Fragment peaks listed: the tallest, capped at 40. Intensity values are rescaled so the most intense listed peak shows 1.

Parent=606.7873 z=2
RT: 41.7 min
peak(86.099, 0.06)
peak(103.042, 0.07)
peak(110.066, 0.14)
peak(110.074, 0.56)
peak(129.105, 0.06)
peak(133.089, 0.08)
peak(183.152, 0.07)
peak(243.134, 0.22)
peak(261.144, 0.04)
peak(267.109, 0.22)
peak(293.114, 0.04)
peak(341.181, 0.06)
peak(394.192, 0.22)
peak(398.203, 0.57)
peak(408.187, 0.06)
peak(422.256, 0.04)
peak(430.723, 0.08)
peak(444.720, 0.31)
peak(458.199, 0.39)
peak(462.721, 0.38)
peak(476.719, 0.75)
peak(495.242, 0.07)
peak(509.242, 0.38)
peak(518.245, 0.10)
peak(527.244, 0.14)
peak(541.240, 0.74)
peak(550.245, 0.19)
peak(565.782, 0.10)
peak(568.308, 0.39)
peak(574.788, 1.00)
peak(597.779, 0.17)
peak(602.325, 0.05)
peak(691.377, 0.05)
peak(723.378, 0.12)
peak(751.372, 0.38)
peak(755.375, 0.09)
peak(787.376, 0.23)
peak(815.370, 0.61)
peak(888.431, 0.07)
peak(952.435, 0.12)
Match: REGDM(+15.99)PIHEL
Certainty: 90%
Calculated mass: 1211.5605 Da
Error: -0.4 ppm
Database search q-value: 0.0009
Source protein: Mesoderm induction early response protein 1 (MIER1, Q8N108)
Position in protein: 60-69
Protein's organism: Homo sapiens
Marked peaks: 261.14 (y2+); 398.20 (y3+); 755.38 (y6+); 458.20 (b4+); 815.37 (b7+); 408.19 (b7++); 952.44 (b8+); 476.72 (b8++); 541.24 (b9++); 243.13 (y2-H2O+); 691.38 (y6-CH4SO+); 751.37 (b7-CH4SO+); 888.43 (b8-CH4SO+); 787.38 (a7+); 574.79 (p-CH4SO++); 597.78 (p-H2O++); 267.11 (internal HE); 495.24 (internal M(+15.99)PIH)

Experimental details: The material is from Homo sapiens. Experimental condition: strain: HMy2.C1R transfected with HLA-B*40:02; material: B lymphoblastoid cells; extract: HLA class I-bound peptides (W6/32 immunoaffinity, acid elution). The peptides went into the measurement without being digested by a protease. MS instrument: Q Exactive | fragmentation: HCD.